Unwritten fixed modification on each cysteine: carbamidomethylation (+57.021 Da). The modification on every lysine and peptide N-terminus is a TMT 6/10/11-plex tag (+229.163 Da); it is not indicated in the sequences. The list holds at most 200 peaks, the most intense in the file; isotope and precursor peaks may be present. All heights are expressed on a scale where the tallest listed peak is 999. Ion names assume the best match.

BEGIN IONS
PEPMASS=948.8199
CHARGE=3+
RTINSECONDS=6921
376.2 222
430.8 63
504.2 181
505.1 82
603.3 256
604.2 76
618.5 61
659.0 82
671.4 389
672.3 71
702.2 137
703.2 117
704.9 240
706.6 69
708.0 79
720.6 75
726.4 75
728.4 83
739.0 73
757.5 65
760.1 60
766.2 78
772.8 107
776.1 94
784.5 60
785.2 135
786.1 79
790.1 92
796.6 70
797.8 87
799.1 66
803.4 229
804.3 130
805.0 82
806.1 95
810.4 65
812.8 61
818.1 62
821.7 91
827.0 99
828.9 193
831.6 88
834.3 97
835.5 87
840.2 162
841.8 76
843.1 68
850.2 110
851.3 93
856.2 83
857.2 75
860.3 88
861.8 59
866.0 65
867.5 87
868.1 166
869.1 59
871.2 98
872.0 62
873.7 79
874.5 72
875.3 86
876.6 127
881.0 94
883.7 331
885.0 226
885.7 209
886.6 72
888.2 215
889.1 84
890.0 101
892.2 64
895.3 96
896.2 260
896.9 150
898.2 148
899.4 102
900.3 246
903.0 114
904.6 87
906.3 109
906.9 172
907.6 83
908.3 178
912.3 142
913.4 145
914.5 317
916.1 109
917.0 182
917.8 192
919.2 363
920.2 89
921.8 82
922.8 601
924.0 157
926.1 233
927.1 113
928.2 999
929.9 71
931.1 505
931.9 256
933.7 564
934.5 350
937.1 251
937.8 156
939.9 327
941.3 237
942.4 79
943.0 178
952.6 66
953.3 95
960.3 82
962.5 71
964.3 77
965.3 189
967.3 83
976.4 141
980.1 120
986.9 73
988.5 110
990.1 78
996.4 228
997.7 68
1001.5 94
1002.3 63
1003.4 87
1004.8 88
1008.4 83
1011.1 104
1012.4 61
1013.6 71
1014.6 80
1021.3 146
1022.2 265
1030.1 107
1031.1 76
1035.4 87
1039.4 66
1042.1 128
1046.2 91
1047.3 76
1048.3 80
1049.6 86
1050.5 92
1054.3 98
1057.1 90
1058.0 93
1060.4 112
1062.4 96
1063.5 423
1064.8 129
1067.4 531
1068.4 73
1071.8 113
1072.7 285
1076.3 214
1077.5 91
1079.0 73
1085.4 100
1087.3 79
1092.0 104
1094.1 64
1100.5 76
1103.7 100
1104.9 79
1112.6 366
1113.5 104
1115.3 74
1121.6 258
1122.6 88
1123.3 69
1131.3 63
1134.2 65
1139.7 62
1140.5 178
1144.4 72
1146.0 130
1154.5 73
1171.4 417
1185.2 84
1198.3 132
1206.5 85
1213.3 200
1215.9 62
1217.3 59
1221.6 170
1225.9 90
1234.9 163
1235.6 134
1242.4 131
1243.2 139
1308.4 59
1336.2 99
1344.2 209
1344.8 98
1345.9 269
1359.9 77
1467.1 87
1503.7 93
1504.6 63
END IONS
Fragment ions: y1+ = 376.2, y2+ = 504.2, y2+ M+1 = 505.1, y3+ = 603.3, y3+ M+1 = 604.2, b9++ = 671.4, y5+ = 803.4, y5+ M+1 = 804.3, b13++ = 885.0, b6+ = 941.3, b6+ M+1 = 942.4, y14++ = 952.6, b17-H2O++ = 1112.6, b17++ = 1121.6, b18++ = 1171.4
Possible identities:
- MGFCTDREDINSLCLTVVQK - 99%
Modified residues: only the fixed ones
Elemental formula: C115[13C]8H204N30[15N]2O38S3
Precursor error: -0.2 ppm
Cleavages seen: 7 of 19
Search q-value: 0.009
Protein's organism: Mus musculus
Residues the ladder does not order: M1-D6, R7-D9, I10-L13, C14-L15, T16-V17

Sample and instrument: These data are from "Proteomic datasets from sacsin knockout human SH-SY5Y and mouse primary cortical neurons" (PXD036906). The sample comes from Mus musculus. Protein cleavage by trypsin. Fragmentation mode: CID. Fragment m/z values are accurate only to about 0.5.